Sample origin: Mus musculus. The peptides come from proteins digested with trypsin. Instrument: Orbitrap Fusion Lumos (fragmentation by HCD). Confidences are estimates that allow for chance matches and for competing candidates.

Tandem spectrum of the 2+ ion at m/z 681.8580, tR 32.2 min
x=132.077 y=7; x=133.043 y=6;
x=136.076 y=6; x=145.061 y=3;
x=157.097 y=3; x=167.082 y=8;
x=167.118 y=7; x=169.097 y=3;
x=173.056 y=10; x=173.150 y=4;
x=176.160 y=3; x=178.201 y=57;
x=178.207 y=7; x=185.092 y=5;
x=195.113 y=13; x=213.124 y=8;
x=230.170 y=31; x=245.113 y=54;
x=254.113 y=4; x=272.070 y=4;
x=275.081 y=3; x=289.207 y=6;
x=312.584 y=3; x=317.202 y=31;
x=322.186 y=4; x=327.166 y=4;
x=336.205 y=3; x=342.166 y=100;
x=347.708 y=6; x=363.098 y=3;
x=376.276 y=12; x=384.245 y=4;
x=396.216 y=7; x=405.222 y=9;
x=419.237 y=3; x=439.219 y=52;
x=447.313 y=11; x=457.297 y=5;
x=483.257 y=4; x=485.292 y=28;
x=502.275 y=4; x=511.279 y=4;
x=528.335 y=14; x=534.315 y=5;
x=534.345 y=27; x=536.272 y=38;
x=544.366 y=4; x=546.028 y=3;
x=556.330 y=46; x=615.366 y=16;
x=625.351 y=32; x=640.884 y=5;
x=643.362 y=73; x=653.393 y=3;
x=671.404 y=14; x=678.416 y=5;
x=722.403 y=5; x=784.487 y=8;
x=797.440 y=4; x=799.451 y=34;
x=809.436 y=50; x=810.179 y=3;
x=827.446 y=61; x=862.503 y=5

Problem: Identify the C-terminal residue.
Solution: E, that is, glutamate.

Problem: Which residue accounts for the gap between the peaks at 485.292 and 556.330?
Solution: The gap amounts to 71.038; the matching residue is alanine (A) at residue mass 71.037.

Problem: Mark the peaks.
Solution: 157.097 (SP-CO internal); 167.082 (SP-H2O internal); 167.118 (PP-CO internal); 169.097 (PA internal); 185.092 (SP internal); 195.113 (PP internal); 230.170 (intact tag); 245.113 (y2); 289.207 (a1); 317.202 (b1); 327.166 (PAAS internal); 342.166 (y3); 439.219 (y4); 457.297 (a3); 485.292 (b3); 528.335 (a4); 536.272 (y5); 556.330 (b4); 615.366 (a5); 625.351 (b5-H2O); 643.362 (b5); 722.403 (b6-H2O); 799.451 (a7); 809.436 (b7-H2O); 827.446 (b7)

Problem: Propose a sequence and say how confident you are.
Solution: [TMT6plex]-SPAASPSPPPPE (99%)

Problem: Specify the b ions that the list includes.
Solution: b1, b3, b4, b5 and b7.